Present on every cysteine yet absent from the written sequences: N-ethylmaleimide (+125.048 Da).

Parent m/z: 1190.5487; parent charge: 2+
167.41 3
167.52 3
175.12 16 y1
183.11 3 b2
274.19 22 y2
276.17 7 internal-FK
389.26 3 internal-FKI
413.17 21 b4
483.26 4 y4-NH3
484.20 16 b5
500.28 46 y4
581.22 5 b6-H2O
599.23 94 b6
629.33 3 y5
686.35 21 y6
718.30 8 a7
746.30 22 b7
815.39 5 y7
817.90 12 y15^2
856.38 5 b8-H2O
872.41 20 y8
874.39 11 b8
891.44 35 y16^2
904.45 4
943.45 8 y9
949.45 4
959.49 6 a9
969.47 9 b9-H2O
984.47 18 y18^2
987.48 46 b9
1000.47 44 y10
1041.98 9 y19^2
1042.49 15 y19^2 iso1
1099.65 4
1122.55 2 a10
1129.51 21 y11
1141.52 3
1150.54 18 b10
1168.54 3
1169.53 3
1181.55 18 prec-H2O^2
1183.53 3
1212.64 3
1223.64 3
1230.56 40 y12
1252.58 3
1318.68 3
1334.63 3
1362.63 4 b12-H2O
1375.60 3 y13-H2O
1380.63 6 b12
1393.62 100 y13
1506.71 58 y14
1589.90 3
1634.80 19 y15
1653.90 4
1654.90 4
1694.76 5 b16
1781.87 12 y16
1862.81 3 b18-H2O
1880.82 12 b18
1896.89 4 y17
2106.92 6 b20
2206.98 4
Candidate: (+26)-VGDDADFKIYTEGAGEGEPEVR
Confidence in the match: probable, 85%
PTMs: an acetaldehyde adduct on the N-terminus | Theoretical neutral mass: 2379.0866 Da | Error: -1.6 ppm | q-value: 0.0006 | Organism: Drosophila melanogaster | Measured neutral mass: 2379.083 Da

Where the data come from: Taxonomy: Drosophila melanogaster. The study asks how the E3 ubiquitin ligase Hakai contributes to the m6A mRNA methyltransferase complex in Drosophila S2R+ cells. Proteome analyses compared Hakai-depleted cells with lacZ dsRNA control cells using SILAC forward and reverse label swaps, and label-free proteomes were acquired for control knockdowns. Experimental condition: strain: S2R+; material: cells; genotype: control knockdown (lacZ dsRNA). Digestion: trypsin. Data were collected with HCD fragmentation on Q Exactive Plus.